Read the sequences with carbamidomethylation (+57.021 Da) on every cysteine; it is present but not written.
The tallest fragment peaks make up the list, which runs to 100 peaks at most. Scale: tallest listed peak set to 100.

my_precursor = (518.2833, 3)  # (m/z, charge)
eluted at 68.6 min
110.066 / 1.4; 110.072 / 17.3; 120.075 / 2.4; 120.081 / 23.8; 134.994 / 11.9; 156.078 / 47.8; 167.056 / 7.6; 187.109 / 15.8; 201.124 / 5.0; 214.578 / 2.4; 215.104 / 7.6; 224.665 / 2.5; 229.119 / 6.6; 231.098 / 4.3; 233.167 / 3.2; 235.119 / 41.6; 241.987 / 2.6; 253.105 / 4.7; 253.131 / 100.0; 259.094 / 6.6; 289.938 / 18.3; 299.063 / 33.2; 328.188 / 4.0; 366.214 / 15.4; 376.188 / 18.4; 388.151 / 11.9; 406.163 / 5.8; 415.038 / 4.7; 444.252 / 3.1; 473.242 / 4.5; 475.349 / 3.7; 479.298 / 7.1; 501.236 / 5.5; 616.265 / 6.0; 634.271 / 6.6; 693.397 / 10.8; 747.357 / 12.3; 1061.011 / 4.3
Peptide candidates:
* EEFLDLLDVLLPH | 0.99
Modified residues: none; Formula: C73H113N15O22; Precursor mass error: +6.2 ppm; Share of listed intensity explained: 77%; Backbone bonds with an ion: 9 of 12; Source protein: U6 snRNA phosphodiesterase 1 (USB1, Q9BQ65); Location: 93-105; Species: Homo sapiens; Observed mass: 1551.828 Da; Order not fixed by the main ion series: L4-D5, D8-V9
Fragment matches: y2 = 253.131, y1 = 156.078, y2-H2O = 235.119, immonium F = 120.081, FLD internal = 376.188, immonium H = 110.072, DV-CO internal = 187.109, y3 = 366.214, b6 = 747.357, b3-H2O = 388.151, y6 = 693.397, DV internal = 215.104, y4 = 479.298, b5 = 634.271, b2 = 259.094, LD internal = 229.119, b5-H2O = 616.265, b3 = 406.163, b4-H2O = 501.236, LD-CO internal = 201.124, a2 = 231.098, LDV internal = 328.188

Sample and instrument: The sample material stems from Homo sapiens. The data were collected using HCD fragmentation.